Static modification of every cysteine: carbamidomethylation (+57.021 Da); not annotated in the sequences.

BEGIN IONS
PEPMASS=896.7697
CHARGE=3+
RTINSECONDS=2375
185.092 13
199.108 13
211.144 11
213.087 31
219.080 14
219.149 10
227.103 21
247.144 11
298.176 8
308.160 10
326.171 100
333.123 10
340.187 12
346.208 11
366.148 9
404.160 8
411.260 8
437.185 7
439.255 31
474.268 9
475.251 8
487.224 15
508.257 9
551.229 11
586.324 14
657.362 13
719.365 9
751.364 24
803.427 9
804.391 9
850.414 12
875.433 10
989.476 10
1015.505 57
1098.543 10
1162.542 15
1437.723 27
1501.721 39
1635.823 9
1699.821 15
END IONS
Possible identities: {"DPIIFAM[Oxidation]ANPTPEIM[Oxidation]PDEAKEAGAK": "99%"}
Elemental formula: C117H186N28O40S2; Calculated mass: 2687.2823 Da; Mass error: +1.9 ppm; Matched intensity: 94%; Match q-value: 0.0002; Protein: Malic protein NAD-binding protein (Cthe_0344, A3DCA3); Position in protein: 277-301; Species: Acetivibrio thermocellus; Measured neutral mass: 2687.287 Da; Order not fixed by the main ion series: D1-P2, P10-T11, P12-I14, P16-D17, E18-K20, A22-K25
Fragment annotation: 185.092 -> a2 | 199.108 -> int. PT | 211.144 -> int. PI | 213.087 -> b2 | 219.080 -> int. AM[Oxidation] | 227.103 -> int. PE | 298.176 -> a3 | 308.160 -> b3-H2O | 326.171 -> b3 | 333.123 -> int. M[Oxidation]AN | 340.187 -> int. PEI | 346.208 -> y4 | 366.148 -> int. FAM[Oxidation] | 404.160 -> int. AM[Oxidation]AN | 411.260 -> a4 | 437.185 -> int. FAM[Oxidation]A | 439.255 -> b4 | 475.251 -> y5 | 487.224 -> int. PEIM[Oxidation] | 508.257 -> y10++ | 586.324 -> b5 | 657.362 -> b6 | 719.365 -> y14-CH4SO++ | 751.364 -> y14++ | 803.427 -> y8 | 804.391 -> b7 | 850.414 -> y16++ | 875.433 -> b8 | 989.476 -> b9 | 1015.505 -> y10 | 1098.543 -> y11-CH4SO | 1162.542 -> y11 | 1437.723 -> y14-CH4SO | 1501.721 -> y14 | 1635.823 -> y16-CH4SO | 1699.821 -> y16

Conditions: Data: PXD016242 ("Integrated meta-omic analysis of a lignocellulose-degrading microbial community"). Experimental condition: organism: SEM1b microbial consortium (Ruminiclostridium thermocellum, Coprothermobacter proteolyticus, Methanothermobacter thermautotrophicus and others); material: cells from culture; medium: spruce cellulose medium; time: 23 h. The protease here was trypsin. Spectra were recorded on Q Exactive using HCD fragmentation.